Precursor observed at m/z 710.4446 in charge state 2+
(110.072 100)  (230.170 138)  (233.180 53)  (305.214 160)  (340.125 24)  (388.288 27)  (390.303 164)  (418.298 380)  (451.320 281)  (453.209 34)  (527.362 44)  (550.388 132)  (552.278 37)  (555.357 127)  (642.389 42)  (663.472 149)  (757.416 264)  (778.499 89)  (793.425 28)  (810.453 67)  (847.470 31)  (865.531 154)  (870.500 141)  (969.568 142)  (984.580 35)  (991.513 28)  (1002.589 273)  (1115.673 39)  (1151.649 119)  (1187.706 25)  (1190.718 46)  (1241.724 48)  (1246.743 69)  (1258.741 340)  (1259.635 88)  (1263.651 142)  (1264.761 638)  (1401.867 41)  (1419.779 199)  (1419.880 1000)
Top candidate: (+304.21)-IHSDIVK(+304.21)
Estimated confidence: confident
PTMs: a TMTpro tag on the N-terminus and a TMTpro tag on K7 | Formula: C52[13C]14H112N12[15N]4O17 | Mass error: +0.3 ppm | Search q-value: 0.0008 | Protein match: Alpha-1,4 glucan phosphorylase (PYGL, A0A9F2R5Y2) | Species: Python bivittatus | Neutral mass: 1418.875 Da
Labelled peaks: parent (1419.880), b(1) (418.298), y(1) (451.320), y(6) (1002.589), b(4) (757.416), a(1) (390.303), cleaved tag (305.214), y(5) (865.531), y(3) (663.472), b(6) (969.568), b(5) (870.500), y(2) (550.388), b(2) (555.357), immonium H (110.072), y(4) (778.499), a(2) (527.362), b(3) (642.389), y(6)-H2O (984.580), internal-HSDI (453.209), internal-HSD (340.125)

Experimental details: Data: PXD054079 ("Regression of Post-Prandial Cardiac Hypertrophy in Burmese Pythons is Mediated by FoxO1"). Sample source (organism): Python bivittatus. Sample details: material: heart ventricle tissue; mixed: pooled feeding timepoints (TMT multiplex). Digestion enzyme: trypsin. The mass spectrometer was Q Exactive HF-X. Note that fragments of known charge are reported as if singly charged.